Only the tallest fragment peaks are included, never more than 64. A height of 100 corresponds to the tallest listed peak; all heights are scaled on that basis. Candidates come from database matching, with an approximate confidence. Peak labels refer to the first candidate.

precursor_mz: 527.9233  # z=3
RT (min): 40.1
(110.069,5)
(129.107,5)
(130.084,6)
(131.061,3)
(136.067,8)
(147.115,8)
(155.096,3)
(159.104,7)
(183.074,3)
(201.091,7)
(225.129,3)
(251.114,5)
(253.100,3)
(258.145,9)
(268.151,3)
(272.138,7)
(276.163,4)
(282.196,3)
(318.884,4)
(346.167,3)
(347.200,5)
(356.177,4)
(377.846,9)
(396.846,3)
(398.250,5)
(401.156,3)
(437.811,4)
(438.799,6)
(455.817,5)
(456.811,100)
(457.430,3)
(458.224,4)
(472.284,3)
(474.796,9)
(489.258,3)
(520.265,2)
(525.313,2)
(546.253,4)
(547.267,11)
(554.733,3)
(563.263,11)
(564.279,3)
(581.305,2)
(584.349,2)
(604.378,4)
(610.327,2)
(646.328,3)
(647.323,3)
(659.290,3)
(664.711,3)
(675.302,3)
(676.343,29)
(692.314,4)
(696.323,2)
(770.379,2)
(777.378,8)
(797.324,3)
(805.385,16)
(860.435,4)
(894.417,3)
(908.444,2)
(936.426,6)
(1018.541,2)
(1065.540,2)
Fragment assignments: y1 +K (147.115), y5 (547.267), y6 +V (646.328), y7 +M (777.378), b3 +LQR (398.250), b5 +YD (676.343), b6 +E (805.385), b7 +M (936.426), y1-NH3 (130.084), y2-H2O (258.145), y4-H2O (458.224)
Interpretation: LQRYDEMVAEAEK, probability 99%
PTMs: none | Elemental formula: C67H108N18O24S | Bond coverage: 6 of 12 | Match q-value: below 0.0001 | Source protein: Energy-dependent translational throttle protein EttA (ettA, Q8NMW0) | Taxon: Corynebacterium glutamicum | Residues whose order the peaks leave open: L1-R3, Y4-D5, A9-E12

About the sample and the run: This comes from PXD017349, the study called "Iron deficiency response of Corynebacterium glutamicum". organism=Corynebacterium glutamicum ATCC 13032. The sample: strain: ATCC 13032; genotype: wild type; material: cells; medium: glucose minimal medium; time: late exponential phase; treatment: regular iron; dose: 36 µM iron. The proteins underwent trypsin digestion. Instrument of acquisition: TripleTOF 6600.